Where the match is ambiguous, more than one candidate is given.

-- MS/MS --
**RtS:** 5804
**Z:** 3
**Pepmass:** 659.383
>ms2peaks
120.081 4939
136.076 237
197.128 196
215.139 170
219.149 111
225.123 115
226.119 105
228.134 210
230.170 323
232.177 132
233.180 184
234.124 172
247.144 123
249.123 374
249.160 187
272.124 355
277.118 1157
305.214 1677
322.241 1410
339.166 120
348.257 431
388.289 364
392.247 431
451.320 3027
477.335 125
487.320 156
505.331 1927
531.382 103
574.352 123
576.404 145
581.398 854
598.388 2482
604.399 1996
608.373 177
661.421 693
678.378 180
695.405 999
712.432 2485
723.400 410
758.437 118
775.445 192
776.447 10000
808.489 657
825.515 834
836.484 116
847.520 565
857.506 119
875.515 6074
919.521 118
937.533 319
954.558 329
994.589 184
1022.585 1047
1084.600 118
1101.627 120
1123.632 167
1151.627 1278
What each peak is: 451.320 [y1 +K[TMTpro]], 598.388 [y2 +F], 712.432 [y3 +N], 825.515 [y4 +L], 954.558 [y5 +E], 1101.627 [y6 +F], 392.247 [b1 +[TMTpro]-S], 505.331 [b2 +L], 604.399 [b3 +V], 661.421 [b4 +G], 776.447 [b5 +D], 875.515 [b6 +V], 1022.585 [b7 +F], 1151.627 [b8 +E], 695.405 [y3-NH3], 808.489 [y4-NH3], 937.533 [y5-NH3], 1084.600 [y6-NH3], 487.320 [b2-H2O], 758.437 [b5-H2O], 857.506 [b6-H2O], 477.335 [a2], 576.404 [a3], 847.520 [a6], 994.589 [a7], 1123.632 [a8], 219.149 [internal VF-CO], 228.134 [internal LN], 247.144 [internal VF], 249.123 [internal FE-CO], 272.124 [internal VGD], 277.118 [internal FE], 120.081 [imm F], 305.214 [whole tag]
Suggested sequence: [TMTpro]-SLVGDVFELNFK[TMTpro] - 99%
Mods: a TMTpro tag on the N-terminus and a TMTpro tag on K12
Molecular formula: C80[13C]14H148N16[15N]4O25
Matched intensity: 88%
Cleavages seen: 11 of 11
Observed mass: 1975.127 Da
Stretches of unproven order: none

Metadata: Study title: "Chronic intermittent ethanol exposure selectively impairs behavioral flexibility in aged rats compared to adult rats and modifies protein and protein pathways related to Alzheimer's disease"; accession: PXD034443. The biological material was derived from Rattus norvegicus. Proteins were subjected to digestion with trypsin. Instrument | Q Exactive HF.